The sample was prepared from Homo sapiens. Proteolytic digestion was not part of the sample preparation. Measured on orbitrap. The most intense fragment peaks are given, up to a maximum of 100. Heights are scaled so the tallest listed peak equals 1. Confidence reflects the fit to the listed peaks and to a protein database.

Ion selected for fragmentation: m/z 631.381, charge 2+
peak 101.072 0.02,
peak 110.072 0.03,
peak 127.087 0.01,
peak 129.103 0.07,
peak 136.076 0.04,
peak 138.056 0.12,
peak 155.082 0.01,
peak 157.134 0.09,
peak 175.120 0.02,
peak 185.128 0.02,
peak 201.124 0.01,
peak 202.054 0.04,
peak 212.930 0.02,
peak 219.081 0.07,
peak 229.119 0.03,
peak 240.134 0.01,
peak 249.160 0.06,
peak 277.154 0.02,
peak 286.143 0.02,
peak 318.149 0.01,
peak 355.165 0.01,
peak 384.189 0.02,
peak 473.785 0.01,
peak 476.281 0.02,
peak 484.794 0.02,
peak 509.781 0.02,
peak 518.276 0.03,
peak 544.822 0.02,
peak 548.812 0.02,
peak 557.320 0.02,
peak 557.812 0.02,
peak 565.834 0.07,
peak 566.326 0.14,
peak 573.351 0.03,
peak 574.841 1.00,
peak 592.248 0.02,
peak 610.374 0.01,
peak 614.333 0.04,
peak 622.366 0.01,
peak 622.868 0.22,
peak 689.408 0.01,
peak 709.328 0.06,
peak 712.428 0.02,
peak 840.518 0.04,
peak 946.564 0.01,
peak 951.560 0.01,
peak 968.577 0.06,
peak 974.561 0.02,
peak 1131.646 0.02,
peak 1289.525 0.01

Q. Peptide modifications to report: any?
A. None to report.

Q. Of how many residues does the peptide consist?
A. 9 amino acid residues.

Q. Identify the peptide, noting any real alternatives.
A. IYQKRWVRL 99%

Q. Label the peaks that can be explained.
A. 573.351 (y4); 574.841 (y8++); 277.154 (b2 +IY); 689.408 (b5 +QKR); 974.561 (b7 +WV); 565.834 (b8++ +R); 712.428 (y5-NH3); 840.518 (y6-NH3); 968.577 (y7-NH3); 484.794 (y7-NH3++); 1131.646 (y8-NH3); 566.326 (y8-NH3++); 557.320 (b8-NH3++); 249.160 (a2); 946.564 (a7); 622.366 (prec-H2O++); 622.868 (prec-NH3++); 101.072 (imm. Q); 136.076 (imm. Y)

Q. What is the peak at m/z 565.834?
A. m/z 565.834 = b8++; the first 8 residues (IYQKRWVR), charge 2+.

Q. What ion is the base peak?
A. Peak m/z 574.841 -> y8++: the last 8 residues (YQKRWVRL), charge 2+.